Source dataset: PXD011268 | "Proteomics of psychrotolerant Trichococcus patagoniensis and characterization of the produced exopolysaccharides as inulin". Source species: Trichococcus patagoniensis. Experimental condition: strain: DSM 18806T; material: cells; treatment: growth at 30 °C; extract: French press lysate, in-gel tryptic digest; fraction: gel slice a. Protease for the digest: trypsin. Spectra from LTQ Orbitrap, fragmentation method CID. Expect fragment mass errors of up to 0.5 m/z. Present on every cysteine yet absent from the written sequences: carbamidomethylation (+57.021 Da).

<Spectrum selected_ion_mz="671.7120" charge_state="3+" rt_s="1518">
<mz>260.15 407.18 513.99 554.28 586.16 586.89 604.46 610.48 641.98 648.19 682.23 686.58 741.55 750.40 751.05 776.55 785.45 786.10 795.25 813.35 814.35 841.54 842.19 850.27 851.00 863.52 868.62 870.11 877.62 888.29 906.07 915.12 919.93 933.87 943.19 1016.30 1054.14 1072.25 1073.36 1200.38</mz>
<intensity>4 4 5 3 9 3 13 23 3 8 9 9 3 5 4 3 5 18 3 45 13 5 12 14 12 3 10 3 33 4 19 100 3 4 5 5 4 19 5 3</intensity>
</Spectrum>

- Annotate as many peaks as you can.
    260.15 y2+
  813.35 y7+
  407.18 y7++
  586.16 y10++
  686.58 y12++
  750.40 y13++
  786.10 y14++
  850.27 y15++
  915.12 y16++
  610.48 y16+++
  648.19 y17+++
  513.99 b5+
  842.19 b8+
  943.19 b9+
  1072.25 b10+
  1200.38 b11+
  877.62 b16++
  933.87 b17++
  795.25 y7-H2O+
  906.07 y16-H2O++
  604.46 y16-H2O+++ or y16-NH3+++
  868.62 b16-H2O++ or b16-NH3++
  814.35 y7+ isotope
  1073.36 b10+ isotope

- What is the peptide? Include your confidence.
  #1 AIEEAKAETEKPTLIEIK 99%